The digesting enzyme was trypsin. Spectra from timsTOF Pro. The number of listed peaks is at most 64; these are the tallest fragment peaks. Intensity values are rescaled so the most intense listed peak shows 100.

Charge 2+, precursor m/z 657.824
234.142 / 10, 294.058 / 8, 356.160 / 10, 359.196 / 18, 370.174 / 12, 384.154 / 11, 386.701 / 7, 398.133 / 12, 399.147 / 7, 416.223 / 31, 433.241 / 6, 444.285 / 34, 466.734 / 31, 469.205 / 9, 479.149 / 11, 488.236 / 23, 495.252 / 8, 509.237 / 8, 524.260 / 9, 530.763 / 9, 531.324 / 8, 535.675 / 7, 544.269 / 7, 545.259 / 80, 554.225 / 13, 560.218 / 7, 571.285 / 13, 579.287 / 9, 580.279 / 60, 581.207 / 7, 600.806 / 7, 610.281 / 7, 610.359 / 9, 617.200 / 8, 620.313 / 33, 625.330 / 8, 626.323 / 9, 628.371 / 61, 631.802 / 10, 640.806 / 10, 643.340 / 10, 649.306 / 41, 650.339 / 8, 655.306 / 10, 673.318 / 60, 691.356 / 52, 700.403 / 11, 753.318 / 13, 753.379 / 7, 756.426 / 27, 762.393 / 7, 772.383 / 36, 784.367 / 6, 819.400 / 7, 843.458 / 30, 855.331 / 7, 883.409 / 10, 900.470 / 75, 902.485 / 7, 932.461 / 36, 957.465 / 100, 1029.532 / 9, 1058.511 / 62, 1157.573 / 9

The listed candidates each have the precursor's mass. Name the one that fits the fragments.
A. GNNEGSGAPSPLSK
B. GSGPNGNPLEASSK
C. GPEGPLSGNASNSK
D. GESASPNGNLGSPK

Answer: A
Match counts for b and y ions: 8 for A, 1 for B, 1 for C and 0 for D.

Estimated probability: 99%
Labelled peaks: {"234.142": "y2", "444.285": "y4", "531.324": "y5", "628.371": "y6", "756.426": "y8", "843.458": "y9", "900.470": "y10", "1029.532": "y11", "610.359": "y6-18", "620.313": "y13-18^2+", "398.133": "b4-17", "649.306": "p-17^2+"}